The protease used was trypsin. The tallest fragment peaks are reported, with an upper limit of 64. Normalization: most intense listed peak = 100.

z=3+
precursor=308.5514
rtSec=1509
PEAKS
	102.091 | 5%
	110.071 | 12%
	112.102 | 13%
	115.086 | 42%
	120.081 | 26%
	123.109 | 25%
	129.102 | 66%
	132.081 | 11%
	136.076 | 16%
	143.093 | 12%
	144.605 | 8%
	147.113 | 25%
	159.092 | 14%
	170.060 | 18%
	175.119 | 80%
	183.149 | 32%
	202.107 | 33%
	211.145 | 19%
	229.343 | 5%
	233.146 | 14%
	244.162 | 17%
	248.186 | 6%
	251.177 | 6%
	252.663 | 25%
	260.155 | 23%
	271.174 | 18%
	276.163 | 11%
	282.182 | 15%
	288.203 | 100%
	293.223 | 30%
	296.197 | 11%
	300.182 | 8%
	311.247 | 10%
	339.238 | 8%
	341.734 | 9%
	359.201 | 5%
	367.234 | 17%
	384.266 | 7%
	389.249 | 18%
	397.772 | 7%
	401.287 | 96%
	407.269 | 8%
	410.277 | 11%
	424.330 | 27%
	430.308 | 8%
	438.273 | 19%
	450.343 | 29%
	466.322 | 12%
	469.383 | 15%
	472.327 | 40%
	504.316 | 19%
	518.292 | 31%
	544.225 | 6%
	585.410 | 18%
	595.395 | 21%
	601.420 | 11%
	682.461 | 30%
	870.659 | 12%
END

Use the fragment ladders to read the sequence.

The precursor has m/z 308.5514 and charge 3+, which gives a neutral mass of 922.632 Da.

y-ion ladder, read starting at the C-terminus, from H2O plus a proton (19.018):
y1 175.119: +156.101 = R
y2 288.203: +113.084 = L/I
y3 401.287: +113.084 = L/I
y4 472.327: +71.040 = A
y5 585.410: +113.083 = L/I
y6 682.461: +97.051 = P
Difference between MH+ and the last y ion: 241.18 = a gap (could be K + L/I, in either order)

Sequence with mass gaps: [241.18 Da]PLALLR. Read L as L or I.

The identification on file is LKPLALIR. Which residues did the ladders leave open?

Gap 241.18 -> LK (241.179)
The peptide's calculated mass is 922.633 Da.

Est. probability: 99%
Fragment matches: y2++ = 144.605; y1 = 175.119; y2-NH3 = 271.174; int. PLA = 282.182; y2 = 288.203; a3 = 311.247; b3 = 339.238; y6++ = 341.734; y3 = 401.287; int. KPLA = 410.277; y4 = 472.327; y5 = 585.410; y6 = 682.461